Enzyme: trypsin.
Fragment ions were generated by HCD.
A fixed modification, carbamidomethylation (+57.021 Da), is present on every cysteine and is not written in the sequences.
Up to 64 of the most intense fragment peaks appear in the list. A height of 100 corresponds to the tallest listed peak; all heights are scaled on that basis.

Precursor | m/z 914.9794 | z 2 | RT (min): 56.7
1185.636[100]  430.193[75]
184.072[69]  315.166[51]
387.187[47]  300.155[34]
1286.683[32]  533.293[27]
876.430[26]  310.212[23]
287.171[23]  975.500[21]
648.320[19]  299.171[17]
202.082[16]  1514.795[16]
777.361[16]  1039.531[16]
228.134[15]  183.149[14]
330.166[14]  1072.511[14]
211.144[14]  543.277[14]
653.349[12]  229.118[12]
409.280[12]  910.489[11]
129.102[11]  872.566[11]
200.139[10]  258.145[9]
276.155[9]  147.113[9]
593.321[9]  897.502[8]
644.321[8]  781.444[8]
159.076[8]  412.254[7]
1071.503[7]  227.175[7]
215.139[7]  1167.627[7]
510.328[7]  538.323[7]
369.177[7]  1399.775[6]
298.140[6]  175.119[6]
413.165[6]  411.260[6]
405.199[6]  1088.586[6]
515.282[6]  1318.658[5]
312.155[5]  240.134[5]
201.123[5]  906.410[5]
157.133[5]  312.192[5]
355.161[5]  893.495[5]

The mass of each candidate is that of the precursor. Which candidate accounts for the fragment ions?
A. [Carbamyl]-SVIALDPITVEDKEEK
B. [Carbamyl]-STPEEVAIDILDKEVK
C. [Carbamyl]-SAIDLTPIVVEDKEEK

Best fit: C
Count of matched b and y ions: 7 for A, 1 for B and 19 for C.

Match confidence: very high
Marked peaks:
147.11  y1
276.16  y2
405.20  y3
533.29  y4
648.32  y5
777.36  y6
876.43  y7
975.50  y8
1088.59  y9
1185.64  y10
593.32  y10++
1286.68  y11
1399.78  y12
1514.80  y13
202.08  b2
315.17  b3
430.19  b4
543.28  b5
644.32  b6
129.10  y1-H2O
258.15  y2-H2O
387.19  y3-H2O
515.28  y4-H2O
1167.63  y10-H2O
184.07  b2-H2O
287.17  a3
183.15  int PI-CO
201.12  int ID-CO
211.14  int PI
215.14  int LT
229.12  int ID
300.16  int AID
310.21  int PIV
312.16  int DLT-H2O
312.19  int LTP
330.17  int DLT
409.28  int PIVV
411.26  int TPIV
538.32  int PIVVE
653.35  int PIVVED